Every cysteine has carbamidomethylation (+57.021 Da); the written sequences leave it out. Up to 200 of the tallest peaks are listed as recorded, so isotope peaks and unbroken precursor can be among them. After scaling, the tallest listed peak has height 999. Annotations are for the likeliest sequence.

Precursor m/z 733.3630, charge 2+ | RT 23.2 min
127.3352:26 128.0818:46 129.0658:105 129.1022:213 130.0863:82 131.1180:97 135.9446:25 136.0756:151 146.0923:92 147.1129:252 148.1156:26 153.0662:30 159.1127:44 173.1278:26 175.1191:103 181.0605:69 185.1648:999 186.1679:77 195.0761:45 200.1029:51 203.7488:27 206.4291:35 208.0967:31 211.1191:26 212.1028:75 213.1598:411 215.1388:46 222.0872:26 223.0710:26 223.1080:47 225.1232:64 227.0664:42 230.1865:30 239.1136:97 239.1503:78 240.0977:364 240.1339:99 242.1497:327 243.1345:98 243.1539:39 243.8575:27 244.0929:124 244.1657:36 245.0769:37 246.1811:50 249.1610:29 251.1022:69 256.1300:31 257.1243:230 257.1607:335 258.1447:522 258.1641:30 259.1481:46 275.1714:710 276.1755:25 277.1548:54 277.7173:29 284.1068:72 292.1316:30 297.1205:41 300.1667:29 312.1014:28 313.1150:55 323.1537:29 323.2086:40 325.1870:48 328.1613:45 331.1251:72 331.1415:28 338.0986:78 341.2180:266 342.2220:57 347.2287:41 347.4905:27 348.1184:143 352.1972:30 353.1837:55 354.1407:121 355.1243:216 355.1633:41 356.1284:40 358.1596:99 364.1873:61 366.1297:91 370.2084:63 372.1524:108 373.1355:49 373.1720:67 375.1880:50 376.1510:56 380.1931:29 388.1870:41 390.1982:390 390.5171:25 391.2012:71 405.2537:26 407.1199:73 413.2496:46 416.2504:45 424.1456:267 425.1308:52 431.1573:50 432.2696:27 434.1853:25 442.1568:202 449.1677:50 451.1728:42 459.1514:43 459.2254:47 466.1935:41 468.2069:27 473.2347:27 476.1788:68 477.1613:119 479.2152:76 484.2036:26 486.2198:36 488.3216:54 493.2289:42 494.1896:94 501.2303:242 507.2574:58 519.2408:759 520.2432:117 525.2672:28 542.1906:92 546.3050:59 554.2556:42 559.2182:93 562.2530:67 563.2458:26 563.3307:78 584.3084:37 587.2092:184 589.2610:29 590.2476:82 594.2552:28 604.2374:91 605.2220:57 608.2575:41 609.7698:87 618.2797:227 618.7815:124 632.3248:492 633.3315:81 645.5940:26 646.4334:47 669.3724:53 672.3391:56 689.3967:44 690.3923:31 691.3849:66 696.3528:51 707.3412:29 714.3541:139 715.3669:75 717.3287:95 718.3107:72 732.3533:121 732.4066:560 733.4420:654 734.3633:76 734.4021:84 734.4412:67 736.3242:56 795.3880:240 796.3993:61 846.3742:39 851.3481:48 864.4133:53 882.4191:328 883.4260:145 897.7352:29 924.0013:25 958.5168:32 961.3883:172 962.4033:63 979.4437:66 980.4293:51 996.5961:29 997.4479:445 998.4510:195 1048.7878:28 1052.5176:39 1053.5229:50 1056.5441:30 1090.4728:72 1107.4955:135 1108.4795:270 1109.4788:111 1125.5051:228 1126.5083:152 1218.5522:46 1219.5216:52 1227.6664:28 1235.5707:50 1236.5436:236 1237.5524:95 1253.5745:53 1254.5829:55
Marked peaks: y1 +K = 147.1129, y2 +Q = 275.1714, y3 +D = 390.1982, y4 +E = 519.2408, y5 +I = 632.3248, y6 +Y = 795.3880, y7 +S = 882.4191, y8 +D = 997.4479, y9 +Q = 1125.5051, y10 +Q = 1253.5745, b2 +VL = 213.1598, b3 +Q = 341.2180, b5 +QD = 584.3084, y1-H2O = 129.1022, y1-NH3 = 130.0863, y2-H2O = 257.1607, y2-NH3 = 258.1447, y3-NH3 = 373.1720, y4-H2O = 501.2303, y7-H2O = 864.4133, y8-H2O = 979.4437, y8-NH3 = 980.4293, y9-H2O = 1107.4955, y9-NH3 = 1108.4795, y9-H2O++ = 554.2556, y10-NH3 = 1236.5436, y10-H2O++ = 618.2797, b3-H2O = 323.2086, a2 = 185.1648, IE-CO internal = 215.1388, SY-CO internal = 223.1080, IE-H2O internal = 225.1232, ED-H2O internal = 227.0664, LQ internal = 242.1497, IE internal = 243.1345, QD internal = 244.0929, ED internal = 245.0769, YI-CO internal = 249.1610, SY internal = 251.1022, QQ internal = 257.1243, YI internal = 277.1548, QDS-H2O internal = 313.1150, QDS internal = 331.1251, DSY-H2O internal = 348.1184, EDQ-H2O internal = 355.1243, IED internal = 358.1596, SYI internal = 364.1873, DSY internal = 366.1297, LQQ internal = 370.2084, QQD internal = 372.1524, EDQ internal = 373.1355, DSYI internal = 479.2152, IEDQ internal = 486.2198, SYIE internal = 493.2289, QDSY internal = 494.1896, immonium Y = 136.0756, y1 M+1 = 148.1156, a2 M+1 = 186.1679, LQ internal M+1 = 243.1539, y2-H2O M+1 = 258.1641, y2-NH3 M+1 = 259.1481, y2 M+1 = 276.1755, b3 M+1 = 342.2220, EDQ-H2O internal M+1 = 356.1284, y3 M+1 = 391.2012, y4 M+1 = 520.2432, y10-H2O++ M+1 = 618.7815, y5 M+1 = 633.3315, y7 M+1 = 883.4260, y8 M+1 = 998.4510, y9-NH3 M+1 = 1109.4788, y9 M+1 = 1126.5083, y10-NH3 M+1 = 1237.5524, y10 M+1 = 1254.5829
Candidate: VLQQDSYIEDQK
Probability correct: 99%
Modified residues: none
Calculated monoisotopic mass: 1464.7096 Da
Share of listed intensity explained: 59%
Bonds covered: 10 of 11
Protein's organism: Homo sapiens
Precursor neutral mass: 1464.711 Da

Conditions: Sample origin: Homo sapiens. Experimental condition: clinical group: histologically normal; time: adult; material: monocytes; extract: basic reversed-phase peptide fractionation; method: basic reversed-phase fractionation, LTQ Orbitrap Elite; fraction: 24. Ions fragmented via HCD.